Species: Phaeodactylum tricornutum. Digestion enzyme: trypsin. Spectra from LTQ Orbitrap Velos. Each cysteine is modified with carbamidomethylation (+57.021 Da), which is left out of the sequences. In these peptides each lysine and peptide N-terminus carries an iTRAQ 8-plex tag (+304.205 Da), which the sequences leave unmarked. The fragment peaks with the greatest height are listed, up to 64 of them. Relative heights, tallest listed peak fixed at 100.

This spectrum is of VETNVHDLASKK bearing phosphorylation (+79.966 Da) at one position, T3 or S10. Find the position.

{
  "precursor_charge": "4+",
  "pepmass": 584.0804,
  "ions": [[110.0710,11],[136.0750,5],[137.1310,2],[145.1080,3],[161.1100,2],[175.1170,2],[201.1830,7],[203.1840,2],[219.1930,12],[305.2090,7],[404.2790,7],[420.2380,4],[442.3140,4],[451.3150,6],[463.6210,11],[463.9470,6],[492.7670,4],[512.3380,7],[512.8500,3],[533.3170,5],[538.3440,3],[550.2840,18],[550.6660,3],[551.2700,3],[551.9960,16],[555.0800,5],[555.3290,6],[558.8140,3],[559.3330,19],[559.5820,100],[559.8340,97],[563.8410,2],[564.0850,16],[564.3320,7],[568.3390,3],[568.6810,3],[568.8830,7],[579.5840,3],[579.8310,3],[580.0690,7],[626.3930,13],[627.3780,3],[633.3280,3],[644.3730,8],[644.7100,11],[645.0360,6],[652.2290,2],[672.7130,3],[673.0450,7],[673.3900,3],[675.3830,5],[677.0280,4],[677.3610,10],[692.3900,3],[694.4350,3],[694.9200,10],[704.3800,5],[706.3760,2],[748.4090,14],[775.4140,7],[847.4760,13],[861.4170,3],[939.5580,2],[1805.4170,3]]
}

b7++ at 550.2840, b4+ at 748.4090 and b5+ at 847.4760: consistent with S10, not with T3. The position is S10, as in VETNVHDLAS(+79.97)KK.

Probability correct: 0.99
Peak labels: 110.07 [imm(H)], 305.21 [whole tag], 404.28 [b1+], 442.31 [y2++], 451.32 [y1+], 492.77 [b6++], 512.34 [y4-H3PO4++], 533.32 [b2+], 550.28 [b7++], 559.58 [precursor-H3PO4++++], 559.83 [precursor-H3PO4++++ isotope], 568.88 [y5-H3PO4++], 626.39 [y6-H3PO4++], 675.38 [y6++], 694.92 [y7-H3PO4++], 748.41 [b4+], 847.48 [b5+]